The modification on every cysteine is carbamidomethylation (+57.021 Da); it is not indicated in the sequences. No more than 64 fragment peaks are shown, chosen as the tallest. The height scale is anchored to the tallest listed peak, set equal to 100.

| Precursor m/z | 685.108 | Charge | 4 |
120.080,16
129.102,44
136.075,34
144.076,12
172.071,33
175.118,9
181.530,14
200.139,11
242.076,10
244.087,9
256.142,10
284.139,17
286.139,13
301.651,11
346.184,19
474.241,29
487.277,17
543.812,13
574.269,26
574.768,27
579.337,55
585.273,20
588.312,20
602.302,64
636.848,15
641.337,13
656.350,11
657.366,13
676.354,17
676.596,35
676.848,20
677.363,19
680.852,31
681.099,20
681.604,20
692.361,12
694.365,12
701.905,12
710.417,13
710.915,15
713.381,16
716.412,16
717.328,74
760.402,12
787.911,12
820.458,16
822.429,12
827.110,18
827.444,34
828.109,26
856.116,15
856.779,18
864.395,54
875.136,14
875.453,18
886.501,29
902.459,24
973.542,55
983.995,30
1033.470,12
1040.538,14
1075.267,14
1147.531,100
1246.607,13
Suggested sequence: NGSSLAKIYTEAKKVPWFDQQNGR (prob. 0.99)
Formula: C122H189N35O37
Calculated monoisotopic mass: 2736.3984 Da
Intensity explained: 54%
From protein: Histone H1.10 (H1-10, Q92522)
Location: 63-86
Peak identities: Imm-F (120.08), Imm-Y (136.08), a2+ (144.08), b2+ (172.07), y1+ (175.12), AK internal (200.14), b3-NH3+ (242.08), PW internal (284.14), y5++ (301.65), y3+ (346.18), y4+ (474.24), y9++ (574.27), y9++ 13C (574.77), y5-NH3+ (585.27), y5+ (602.30), parent-NH3++++ (680.85), parent-NH3++++ 13C (681.10), y6+ (717.33), y19+++ (760.40), y21+++ (827.11), y21+++ 13C (827.44), y22+++ (856.12), y7+ (864.40), y23+++ (875.14), y15++ (902.46), y16++ (984.00), y17++ (1040.54), y9+ (1147.53), y10+ (1246.61)

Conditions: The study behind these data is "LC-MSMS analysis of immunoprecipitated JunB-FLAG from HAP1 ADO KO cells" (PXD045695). organism=Homo sapiens. The sample: strain: HAP1; material: cells; genotype: ADO knockout, transfected with JUNB-FLAG plasmid; health: chronic myelogenous leukemia derived cell line; treatment: non-targeting control siRNA; dose: 25 nM siRNA; medium: IMDM; extract: JUNB-FLAG immunoprecipitation (Flag-Trap), Arg-C digest. Fragmentation: HCD; instrument: Orbitrap Eclipse.